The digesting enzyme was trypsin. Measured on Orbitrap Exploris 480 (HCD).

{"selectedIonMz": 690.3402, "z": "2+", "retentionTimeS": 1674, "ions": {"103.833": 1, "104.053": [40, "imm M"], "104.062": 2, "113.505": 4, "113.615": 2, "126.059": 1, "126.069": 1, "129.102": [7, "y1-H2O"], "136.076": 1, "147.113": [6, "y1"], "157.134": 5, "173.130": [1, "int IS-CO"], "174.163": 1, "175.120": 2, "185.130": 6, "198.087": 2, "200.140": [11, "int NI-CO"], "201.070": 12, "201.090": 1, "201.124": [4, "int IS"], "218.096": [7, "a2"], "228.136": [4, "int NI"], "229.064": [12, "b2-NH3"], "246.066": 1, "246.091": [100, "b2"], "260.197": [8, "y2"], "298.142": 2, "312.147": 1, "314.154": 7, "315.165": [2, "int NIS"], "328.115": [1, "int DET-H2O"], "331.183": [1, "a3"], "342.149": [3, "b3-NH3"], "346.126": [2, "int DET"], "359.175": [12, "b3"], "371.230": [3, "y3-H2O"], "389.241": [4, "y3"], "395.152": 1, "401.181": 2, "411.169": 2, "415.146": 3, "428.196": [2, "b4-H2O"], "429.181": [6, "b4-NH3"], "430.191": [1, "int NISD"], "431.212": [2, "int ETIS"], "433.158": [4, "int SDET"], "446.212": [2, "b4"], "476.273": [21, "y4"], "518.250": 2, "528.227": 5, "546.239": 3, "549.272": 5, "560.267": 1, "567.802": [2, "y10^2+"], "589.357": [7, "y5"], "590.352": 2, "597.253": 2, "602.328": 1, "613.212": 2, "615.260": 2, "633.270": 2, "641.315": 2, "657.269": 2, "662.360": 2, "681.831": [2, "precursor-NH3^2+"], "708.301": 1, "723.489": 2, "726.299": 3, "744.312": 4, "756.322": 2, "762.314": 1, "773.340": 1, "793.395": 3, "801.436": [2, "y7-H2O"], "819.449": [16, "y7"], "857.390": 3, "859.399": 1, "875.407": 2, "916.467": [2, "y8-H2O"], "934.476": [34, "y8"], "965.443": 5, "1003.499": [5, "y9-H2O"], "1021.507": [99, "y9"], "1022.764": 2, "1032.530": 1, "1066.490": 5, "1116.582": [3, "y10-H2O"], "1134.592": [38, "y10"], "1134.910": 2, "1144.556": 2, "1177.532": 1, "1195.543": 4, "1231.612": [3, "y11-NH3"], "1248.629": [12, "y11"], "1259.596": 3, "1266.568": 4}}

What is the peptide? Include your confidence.
MNISDETISELK
Assignment confidence: 99%
Further peaks fit a co-eluting peptide: IAETGDMISWEK [z=2] - b2 185.130, y4 549.272, y6 793.395, y8 965.443, y9 1066.490, y11 1266.568